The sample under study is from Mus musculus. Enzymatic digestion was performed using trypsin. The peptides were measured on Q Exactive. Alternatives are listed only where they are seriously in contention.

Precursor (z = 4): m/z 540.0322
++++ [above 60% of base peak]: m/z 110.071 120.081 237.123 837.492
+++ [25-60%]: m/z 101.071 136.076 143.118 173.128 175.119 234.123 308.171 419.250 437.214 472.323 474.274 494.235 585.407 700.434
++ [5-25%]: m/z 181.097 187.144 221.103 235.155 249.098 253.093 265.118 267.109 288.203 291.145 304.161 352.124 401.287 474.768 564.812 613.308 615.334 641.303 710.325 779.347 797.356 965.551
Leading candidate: [Carbamidomethyl]-LHEGFSSITYQHDLALLR
Assignment confidence: possible, 40%
Alternatives: LH[Carbamidomethyl]EGFSSITYQHDLALLR (unlikely, 30%)
The doubt is over which residue is modified.
Neutral mass: 2156.100 Da
Annotated peaks for the first candidate:
| m/z | ion |
|---|---|
| 101.071 | immonium Q |
| 110.071 | immonium H |
| 120.081 | immonium F |
| 136.076 | immonium Y |
| 143.118 | a1+ |
| 175.119 | y1+ |
| 237.123 | TY-CO internal |
| 249.098 | HE-H2O internal |
| 253.093 | HD internal |
| 265.118 | TY internal |
| 267.109 | HE internal |
| 288.203 | y2+ |
| 308.171 | b2+ |
| 401.287 | y3+ |
| 419.250 | y7++ |
| 437.214 | b3+ |
| 472.323 | y4+ |
| 474.274 | y8-H2O++ |
| 474.768 | y8-NH3++ |
| 494.235 | b4+ |
| 564.812 | y9++ |
| 585.407 | y5+ |
| 613.308 | a5+ |
| 615.334 | y10++ |
| 641.303 | b5+ |
| 700.434 | y6+ |
| 710.325 | b6-H2O+ |
| 797.356 | b7-H2O+ |
| 837.492 | y7+ |
| 965.551 | y8+ |